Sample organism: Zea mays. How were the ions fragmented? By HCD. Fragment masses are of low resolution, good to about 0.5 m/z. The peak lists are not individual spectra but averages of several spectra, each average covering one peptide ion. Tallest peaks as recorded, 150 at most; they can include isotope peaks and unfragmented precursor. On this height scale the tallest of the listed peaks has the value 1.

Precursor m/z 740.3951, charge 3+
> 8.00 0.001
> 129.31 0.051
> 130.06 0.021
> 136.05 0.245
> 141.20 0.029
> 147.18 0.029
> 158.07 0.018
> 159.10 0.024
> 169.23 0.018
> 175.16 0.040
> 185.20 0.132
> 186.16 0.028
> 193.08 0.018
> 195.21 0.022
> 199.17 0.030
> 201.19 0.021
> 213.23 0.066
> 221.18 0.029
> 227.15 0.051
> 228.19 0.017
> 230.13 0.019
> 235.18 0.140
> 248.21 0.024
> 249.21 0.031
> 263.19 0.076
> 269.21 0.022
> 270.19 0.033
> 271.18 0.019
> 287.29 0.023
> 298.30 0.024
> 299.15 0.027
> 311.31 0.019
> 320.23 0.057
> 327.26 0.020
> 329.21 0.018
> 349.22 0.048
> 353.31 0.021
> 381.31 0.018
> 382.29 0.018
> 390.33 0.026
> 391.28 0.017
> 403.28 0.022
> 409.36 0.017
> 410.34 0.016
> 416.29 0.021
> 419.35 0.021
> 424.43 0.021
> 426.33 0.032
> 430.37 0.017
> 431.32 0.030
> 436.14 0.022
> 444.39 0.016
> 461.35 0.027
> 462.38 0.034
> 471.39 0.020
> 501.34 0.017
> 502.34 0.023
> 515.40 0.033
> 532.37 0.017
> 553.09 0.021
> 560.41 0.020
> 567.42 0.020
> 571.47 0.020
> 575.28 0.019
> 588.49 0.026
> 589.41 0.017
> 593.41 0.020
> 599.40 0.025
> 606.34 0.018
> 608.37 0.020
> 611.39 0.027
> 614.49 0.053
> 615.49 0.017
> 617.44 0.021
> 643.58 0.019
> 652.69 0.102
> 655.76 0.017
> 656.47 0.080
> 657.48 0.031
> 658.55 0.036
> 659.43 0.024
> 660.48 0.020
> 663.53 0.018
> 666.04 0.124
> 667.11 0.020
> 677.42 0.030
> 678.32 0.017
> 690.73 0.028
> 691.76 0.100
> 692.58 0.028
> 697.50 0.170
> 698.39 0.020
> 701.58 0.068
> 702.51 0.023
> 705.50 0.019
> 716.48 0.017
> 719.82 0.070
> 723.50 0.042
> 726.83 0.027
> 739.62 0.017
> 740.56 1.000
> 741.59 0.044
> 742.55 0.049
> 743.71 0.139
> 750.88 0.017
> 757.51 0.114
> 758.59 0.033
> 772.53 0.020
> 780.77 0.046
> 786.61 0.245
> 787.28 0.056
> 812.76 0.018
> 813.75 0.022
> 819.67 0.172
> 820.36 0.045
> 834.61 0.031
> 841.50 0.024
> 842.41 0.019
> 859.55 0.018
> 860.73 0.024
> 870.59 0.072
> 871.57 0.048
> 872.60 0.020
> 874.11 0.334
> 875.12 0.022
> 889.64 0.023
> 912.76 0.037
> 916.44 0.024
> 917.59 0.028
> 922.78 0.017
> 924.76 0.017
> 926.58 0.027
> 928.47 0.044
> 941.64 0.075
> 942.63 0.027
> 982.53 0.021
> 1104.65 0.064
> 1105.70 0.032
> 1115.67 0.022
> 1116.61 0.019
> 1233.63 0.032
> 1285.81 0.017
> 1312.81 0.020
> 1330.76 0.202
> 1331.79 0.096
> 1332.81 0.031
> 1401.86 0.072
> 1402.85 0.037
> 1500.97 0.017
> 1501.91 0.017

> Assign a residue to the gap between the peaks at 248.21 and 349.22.
The two peaks differ by 101.01; this matches threonine (T), residue mass 101.05.

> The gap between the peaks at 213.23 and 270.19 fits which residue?
The separation is 56.96, consistent with glycine (G) at residue mass 57.02.

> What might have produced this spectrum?
#1 VLGTQGYVAPEYALTGHLTTK: almost certain, 99%

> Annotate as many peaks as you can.
147.18 is y1 | 248.21 is y2 | 349.22 is y3 | 175.16 is y3²⁺ | 462.38 is y4 | 599.40 is y5 | 656.47 is y6 | 757.51 is y7 | 870.59 is y8 | 941.64 is y9 | 1104.65 is y10 | 1233.63 is y11 | 1330.76 is y12 | 666.04 is y12²⁺ | 1401.86 is y13 | 701.58 is y13²⁺ | 1500.97 is y14 | 213.23 is b2 | 270.19 is b3 | 889.64 is b9 | 1115.67 is b11 | 1312.81 is y12-H2O | 195.21 is b2-H2O | 353.31 is b4-H2O | 185.20 is a2 | 136.05 is Y immonium | 657.48 is y6 13C | 758.59 is y7 13C | 942.63 is y9 13C | 1105.70 is y10 13C | 1116.61 is b11 13C | 1402.85 is y13 13C | 1501.91 is y14 13C